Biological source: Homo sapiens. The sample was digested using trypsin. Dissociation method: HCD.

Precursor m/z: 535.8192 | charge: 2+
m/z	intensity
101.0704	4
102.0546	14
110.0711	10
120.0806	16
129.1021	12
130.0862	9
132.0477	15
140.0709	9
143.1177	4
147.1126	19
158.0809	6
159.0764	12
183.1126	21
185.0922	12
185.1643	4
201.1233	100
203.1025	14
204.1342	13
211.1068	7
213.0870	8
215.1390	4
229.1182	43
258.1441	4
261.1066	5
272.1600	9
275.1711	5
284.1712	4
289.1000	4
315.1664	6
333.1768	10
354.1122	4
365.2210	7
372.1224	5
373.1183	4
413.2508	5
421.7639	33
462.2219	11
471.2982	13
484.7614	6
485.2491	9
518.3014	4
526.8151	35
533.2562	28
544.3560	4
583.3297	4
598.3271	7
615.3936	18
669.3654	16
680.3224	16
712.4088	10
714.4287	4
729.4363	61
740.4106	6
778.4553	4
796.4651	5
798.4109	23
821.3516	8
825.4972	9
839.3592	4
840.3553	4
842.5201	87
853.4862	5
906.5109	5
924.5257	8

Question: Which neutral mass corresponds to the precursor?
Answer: Computed: 1069.624 Da. Method: (m/z − 1.00728) × 2.

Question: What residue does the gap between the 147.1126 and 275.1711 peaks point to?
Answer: The distance between the peaks is 128.0585, which fits the residue mass of glutamine (Q), 128.0586.

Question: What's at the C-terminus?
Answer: K, that is, lysine.

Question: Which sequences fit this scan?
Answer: EVLNARIQK
P(correct): 0.99

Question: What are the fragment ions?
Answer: 101.07: imm. Q, 102.05: a1+, 129.10: y1-H2O+, 130.09: y1-NH3+, 147.11: y1+, 201.12: a2+, 211.11: b2-H2O+, 229.12: b2+, 258.14: y2-NH3+, 275.17: y2+, 365.22: y6++, 413.25: y7-NH3++, 421.76: y7++, 471.30: y8++, 526.82: prec-H2O++, 544.36: y4+, 615.39: y5+, 712.41: y6-NH3+, 729.44: y6+, 778.46: b7-H2O+, 796.47: b7+, 825.50: y7-NH3+, 842.52: y7+, 906.51: b8-H2O+, 924.53: b8+

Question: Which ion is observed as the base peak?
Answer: The identity of the m/z 201.1233 peak is a2+: the first 2 residues (EV), charge 1+, minus CO.